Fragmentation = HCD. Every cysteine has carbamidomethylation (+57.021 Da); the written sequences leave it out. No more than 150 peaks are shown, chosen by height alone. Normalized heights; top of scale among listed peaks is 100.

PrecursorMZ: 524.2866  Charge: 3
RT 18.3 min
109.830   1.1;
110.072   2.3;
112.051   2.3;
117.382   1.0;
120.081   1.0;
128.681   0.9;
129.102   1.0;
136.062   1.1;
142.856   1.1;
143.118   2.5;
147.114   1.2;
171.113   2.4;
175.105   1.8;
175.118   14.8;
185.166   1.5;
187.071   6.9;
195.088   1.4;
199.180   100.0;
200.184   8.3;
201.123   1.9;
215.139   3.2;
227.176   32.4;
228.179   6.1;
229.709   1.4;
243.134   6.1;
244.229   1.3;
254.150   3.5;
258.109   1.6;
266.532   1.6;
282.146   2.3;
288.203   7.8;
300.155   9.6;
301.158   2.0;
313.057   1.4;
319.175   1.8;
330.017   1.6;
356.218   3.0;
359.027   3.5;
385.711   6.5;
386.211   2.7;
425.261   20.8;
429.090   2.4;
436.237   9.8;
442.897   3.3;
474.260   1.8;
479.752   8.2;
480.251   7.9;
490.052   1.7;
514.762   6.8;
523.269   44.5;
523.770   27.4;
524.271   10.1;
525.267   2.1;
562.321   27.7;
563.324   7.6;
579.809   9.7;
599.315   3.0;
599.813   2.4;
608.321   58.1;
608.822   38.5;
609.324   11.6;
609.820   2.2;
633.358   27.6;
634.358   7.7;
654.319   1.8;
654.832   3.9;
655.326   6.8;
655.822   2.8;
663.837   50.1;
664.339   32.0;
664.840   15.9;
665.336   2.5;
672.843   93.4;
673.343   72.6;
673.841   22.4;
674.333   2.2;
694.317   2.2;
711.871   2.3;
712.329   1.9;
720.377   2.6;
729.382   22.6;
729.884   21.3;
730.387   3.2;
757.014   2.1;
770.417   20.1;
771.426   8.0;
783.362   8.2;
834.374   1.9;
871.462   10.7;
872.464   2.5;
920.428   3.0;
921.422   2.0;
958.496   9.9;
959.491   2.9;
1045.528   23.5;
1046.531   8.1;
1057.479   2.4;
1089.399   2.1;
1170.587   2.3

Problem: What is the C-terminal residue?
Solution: It is arginine (R).

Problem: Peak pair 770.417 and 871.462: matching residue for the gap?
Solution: For a gap of 101.045, the match is threonine (T), with residue mass 101.048.

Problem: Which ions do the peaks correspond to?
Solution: 175.12 [y1 +R] | 288.20 [y2 +L] | 425.26 [y3 +H] | 562.32 [y4 +H] | 633.36 [y5 +A] | 770.42 [y6 +H] | 385.71 [y6^2] | 871.46 [y7 +T] | 436.24 [y7^2] | 958.50 [y8 +S] | 479.75 [y8^2] | 1045.53 [y9 +S] | 579.81 [y10^2 +I] | 608.32 [y11^2 +G] | 672.84 [y12^2 +E] | 729.38 [y13^2 +L] | 227.18 [b2 +LL] | 356.22 [b3 +E] | 599.32 [y11-18^2] | 663.84 [y12-18^2] | 720.38 [y13-18^2] | 199.18 [a2] | 143.12 [GI-28 internal] | 171.11 [GI internal] | 187.07 [EG internal] | 201.12 [IS internal] | 215.14 [LE-28 internal] | 243.13 [LE internal] | 282.15 [LEG-18 internal] | 300.16 [LEG internal] | 110.07 [imm. H] | 200.18 [a2 iso1] | 228.18 [b2 iso1] | 301.16 [LEG internal iso1] | 386.21 [y6^2 iso1] | 480.25 [y8^2 iso1] | 563.32 [y4 iso1] | 599.81 [y11-18^2 iso1] | 608.82 [y11^2 iso1] | 609.32 [y11^2 iso2] | 609.82 [y11^2 iso3] | 634.36 [y5 iso1] | 664.34 [y12-18^2 iso1] | 664.84 [y12-18^2 iso2] | 665.34 [y12-18^2 iso3] | 673.34 [y12^2 iso1] | 673.84 [y12^2 iso2] | 729.88 [y13^2 iso1] | 730.39 [y13^2 iso2] | 771.43 [y6 iso1] | 872.46 [y7 iso1] | 959.49 [y8 iso1] | 1046.53 [y9 iso1]

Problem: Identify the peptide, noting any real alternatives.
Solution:
1. LLEGISSTHAHHLR: 99%